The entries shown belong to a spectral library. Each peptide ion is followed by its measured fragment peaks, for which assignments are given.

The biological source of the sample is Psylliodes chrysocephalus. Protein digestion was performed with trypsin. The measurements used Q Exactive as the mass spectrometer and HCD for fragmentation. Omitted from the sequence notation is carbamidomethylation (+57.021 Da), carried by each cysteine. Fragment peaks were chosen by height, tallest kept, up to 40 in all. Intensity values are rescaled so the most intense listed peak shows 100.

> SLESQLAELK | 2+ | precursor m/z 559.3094
84.081  3 [imm(K-NH3)]
86.097  20 [imm(L/I)]
101.071  3 [imm(Q)]
102.055  3 [imm(E)]
120.081  5
129.102  5 [y1-H2O]
130.086  3 [y1-NH3]
141.102  3
147.113  7 [y1]
173.128  100 [a2]
175.119  2
185.165  3
197.128  2
201.123  36 [b2]
213.160  4
215.139  8 [internal LE-CO]
216.098  5 [internal SQ]
233.165  3
243.134  4 [internal LE]
260.197  9 [y2]
312.155  2 [b3-H2O]
327.130  5
329.183  3 [internal SQL]
330.164  5 [b3]
371.230  3 [y3-H2O]
386.214  5 [y7-NH3^2+]
389.238  5 [y3]
440.212  4
460.277  10 [y4]
511.251  3
529.264  3
546.288  4
573.361  7 [y5]
658.307  2
659.375  2
701.422  3 [y6]
788.451  20 [y7]
874.464  4
899.481  5 [y8-H2O]
917.493  25 [y8]
Estimated probability: 0.99

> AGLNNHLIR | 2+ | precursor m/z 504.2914
86.097  84 [imm(L/I)]
105.066  66
110.071  10 [imm(H)]
129.066  13 [b2]
129.102  9
143.117  11
147.113  15
173.128  45
175.119  57 [y1]
181.061  35
199.071  17
200.103  11
201.123  12
216.098  100
242.149  13 [b3]
287.135  15
288.203  32 [y2]
294.180  31
375.205  12 [y6-NH3^2+]
383.719  33 [y6^2+]
401.287  30 [y3]
423.227  12
431.746  12 [y7-NH3^2+]
440.262  34 [y7^2+]
451.741  16
460.260  18 [y8-NH3^2+]
468.772  52 [y8^2+]
474.257  11
487.266  15
494.260  26
495.779  55 [p-NH3^2+]
538.346  32 [y4]
593.328  24
652.388  24 [y5]
704.355  9
721.384  17
749.405  9 [y6-NH3]
766.429  42 [y6]
792.424  55
808.355  16
Estimated probability: 0.99

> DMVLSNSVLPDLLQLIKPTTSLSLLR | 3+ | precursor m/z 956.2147
197.129  7
201.123  16 [internal LS]
215.139  24
219.080  36 [a2]
245.186  14
247.075  100 [b2]
310.212  10 [internal VLP]
346.143  98 [b3]
355.161  7
370.172  8
439.255  7 [internal LPDL]
441.160  18
459.230  17 [b4]
483.255  7
512.199  16
530.207  8
546.263  7 [b5]
567.317  8 [internal PDLLQ]
680.400  11 [internal PDLLQL]
747.329  8 [b7]
793.481  10
848.540  12 [y15^2+]
954.582  90 [y17^2+]
987.585  55 [y9]
1011.124  56 [y18^2+]
1060.659  23 [y19^2+]
1104.183  24 [y20^2+]
1115.681  32 [y10]
1152.679  7 [y21-NH3^2+]
1161.203  20 [y21^2+]
1196.217  14 [y22-NH3^2+]
1196.703  17
1204.725  43 [y22^2+]
1205.212  60
1228.767  18 [y11]
1252.742  8 [y23-NH3^2+]
1261.255  21 [y23^2+]
1341.841  14 [y12]
1469.908  12 [y13]
1908.159  19 [y17]
Estimated probability: 0.99

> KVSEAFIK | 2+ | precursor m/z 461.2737
70.066  7
72.081  10 [imm(V)]
84.081  75 [imm(K-NH3)]
86.097  72 [imm(L/I)]
86.103  2
101.071  3
101.108  7 [a1]
120.081  8 [imm(F)]
129.102  100 [y1-H2O]
130.086  17 [y1-NH3]
136.076  10
145.097  7
147.113  33 [y1]
157.133  17
173.092  7
175.119  2
183.149  20
185.128  14
187.145  5
193.097  7
201.124  2
211.144  5 [b2-NH3]
228.170  4 [b2]
260.197  12 [y2]
288.119  6 [internal SEA]
294.180  2
305.118  2
407.262  2 [y3]
435.185  10 [internal SEAF]
452.761  22 [p-NH3^2+]
478.302  6 [y4]
509.274  2
587.296  4
608.338  4
645.327  3 [b6-NH3]
662.348  6 [b6]
694.377  29 [y6]
737.372  5
793.444  15 [y7]
808.395  2
Estimated probability: 0.99